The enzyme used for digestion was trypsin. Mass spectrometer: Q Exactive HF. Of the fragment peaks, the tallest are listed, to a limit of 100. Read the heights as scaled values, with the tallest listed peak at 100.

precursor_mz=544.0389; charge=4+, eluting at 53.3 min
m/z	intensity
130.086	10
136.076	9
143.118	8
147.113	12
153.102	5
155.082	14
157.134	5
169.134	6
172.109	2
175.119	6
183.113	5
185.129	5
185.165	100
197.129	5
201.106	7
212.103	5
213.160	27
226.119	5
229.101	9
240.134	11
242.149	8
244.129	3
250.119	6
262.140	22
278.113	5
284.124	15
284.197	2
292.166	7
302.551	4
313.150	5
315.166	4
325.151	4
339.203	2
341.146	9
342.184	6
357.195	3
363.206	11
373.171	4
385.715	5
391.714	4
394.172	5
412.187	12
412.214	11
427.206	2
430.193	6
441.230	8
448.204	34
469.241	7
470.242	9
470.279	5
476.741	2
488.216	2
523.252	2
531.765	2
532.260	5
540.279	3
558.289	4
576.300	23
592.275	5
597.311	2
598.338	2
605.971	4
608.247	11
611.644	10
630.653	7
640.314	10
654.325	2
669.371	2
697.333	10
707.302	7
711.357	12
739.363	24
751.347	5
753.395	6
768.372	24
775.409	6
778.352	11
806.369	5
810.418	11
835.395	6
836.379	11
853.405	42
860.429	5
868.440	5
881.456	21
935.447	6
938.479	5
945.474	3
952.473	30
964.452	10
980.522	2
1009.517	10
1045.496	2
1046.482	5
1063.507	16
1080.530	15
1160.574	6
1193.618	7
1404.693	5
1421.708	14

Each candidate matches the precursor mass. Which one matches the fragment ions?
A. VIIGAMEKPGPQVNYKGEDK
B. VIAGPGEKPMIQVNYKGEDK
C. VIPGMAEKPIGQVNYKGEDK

VIAGPGEKPMIQVNYKGEDK, choice B. The matched b and y ions number 15 for A, 23 for B and 12 for C.

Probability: 0.99
Marked peaks: y1-NH3 (130.09) | imm Y (136.08) | y1 (147.11) | internal GP (155.08) | internal IA-CO (157.13) | internal IA (185.13) | a2 (185.17) | internal PM-CO (201.11) | internal GPG (212.10) | b2 (213.16) | internal AGP (226.12) | internal PM (229.10) | internal IQ (242.15) | y2-H2O (244.13) | internal NY-CO (250.12) | y2 (262.14) | internal NY (278.11) | internal PGE (284.12) | b3 (284.20) | internal YK (292.17) | internal GEK (315.17) | internal IAGP (339.20) | internal GPGE (341.15) | internal PMI (342.18) | internal KPM (357.20) | y3-H2O (373.17) | y7++ (427.21) | y4-H2O (430.19) | y4 (448.20) | internal PMIQ (470.24) | internal KPMI (470.28) | y8++ (476.74) | y9-H2O++ (531.77) | y9-NH3++ (532.26) | y5-H2O (558.29) | y5 (576.30) | y10++ (597.31) | y16+++ (611.64) | y17+++ (630.65) | internal PGEKPM (640.31) | y18+++ (654.33) | y12++ (711.36) | y6 (739.36) | y13++ (775.41) | y7-H2O (835.40) | y7-NH3 (836.38) | y7 (853.41) | y15++ (868.44) | y8-NH3 (935.45) | y17++ (945.47) | y8 (952.47) | b10 (980.52) | y9-NH3 (1063.51) | y9 (1080.53) | y10 (1193.62) | y12-NH3 (1404.69) | y12 (1421.71)